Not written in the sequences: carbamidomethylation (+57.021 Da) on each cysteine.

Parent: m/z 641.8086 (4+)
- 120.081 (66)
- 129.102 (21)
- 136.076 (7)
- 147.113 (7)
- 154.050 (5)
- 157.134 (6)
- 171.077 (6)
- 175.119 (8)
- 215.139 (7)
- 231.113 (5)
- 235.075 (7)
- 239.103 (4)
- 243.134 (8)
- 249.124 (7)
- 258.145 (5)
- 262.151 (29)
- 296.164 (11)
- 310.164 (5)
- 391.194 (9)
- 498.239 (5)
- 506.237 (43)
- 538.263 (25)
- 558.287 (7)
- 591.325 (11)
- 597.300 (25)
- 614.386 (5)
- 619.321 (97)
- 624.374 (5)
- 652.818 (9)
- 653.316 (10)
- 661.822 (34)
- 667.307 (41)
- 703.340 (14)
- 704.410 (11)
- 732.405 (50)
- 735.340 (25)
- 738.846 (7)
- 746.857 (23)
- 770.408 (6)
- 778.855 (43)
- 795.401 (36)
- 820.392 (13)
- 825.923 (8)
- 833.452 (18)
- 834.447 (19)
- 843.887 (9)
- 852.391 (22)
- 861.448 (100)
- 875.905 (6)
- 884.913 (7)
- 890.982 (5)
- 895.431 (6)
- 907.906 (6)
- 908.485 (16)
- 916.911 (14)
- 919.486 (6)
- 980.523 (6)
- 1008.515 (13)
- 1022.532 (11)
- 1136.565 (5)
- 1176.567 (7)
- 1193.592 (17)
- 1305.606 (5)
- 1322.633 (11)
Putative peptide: GRYEIIEFSM[+15.9949]EGNNLKEFESR [confident, 99%]
PTMs: oxidation on M10
Elemental formula: C111H170N30O38S
Monoisotopic mass: 2563.2013 Da
Precursor mass error: +1.6 ppm
Matched intensity: 86%
Cleavages seen: 17 of 20
Precursor neutral mass: 2563.205 Da
Order taken from the database: G1-E4
Peak assignments:
- y1, 175.119
- y2, 262.151
- y3, 391.194
- y4, 538.263
- y5, 667.307
- y6, 795.401
- y7, 908.485
- y8, 1022.532
- y9, 1136.565
- y10, 1193.592
- y10(2+), 597.300
- y11, 1322.633
- y11(2+), 661.822
- y12(2+), 735.340
- y13(2+), 778.855
- y14(2+), 852.391
- y15(2+), 916.911
- b4, 506.237
- b5, 619.321
- b5(2+), 310.164
- b6, 732.405
- b7, 861.448
- b8, 1008.515
- y10-NH3, 1176.567
- y11-NH3, 1305.606
- y11-H2O(2+), 652.818
- y12-CH4SO(2+), 703.340
- y13-CH4SO(2+), 746.857
- y14-CH4SO(2+), 820.392
- y15-CH4SO(2+), 884.913
- y15-H2O(2+), 907.906
- a5, 591.325
- a6, 704.410
- a7, 833.452
- a8, 980.523
- int(EI-CO), 215.139
- int(SM[+15.9949]), 235.075
- int(EI), 243.134
- int(KE), 258.145
- imm(F), 120.081
- imm(Y), 136.076
- y11-H2O(2+)+i, 653.316
- a7+i, 834.447

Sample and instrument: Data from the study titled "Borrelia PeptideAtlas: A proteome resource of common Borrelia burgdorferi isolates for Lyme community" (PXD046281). The biological material was derived from Borreliella burgdorferi. Sample details: run type: fraction series; strain: B31-5A4; extract: total proteome, high pH reversed-phase fractionation; fraction: fraction 2.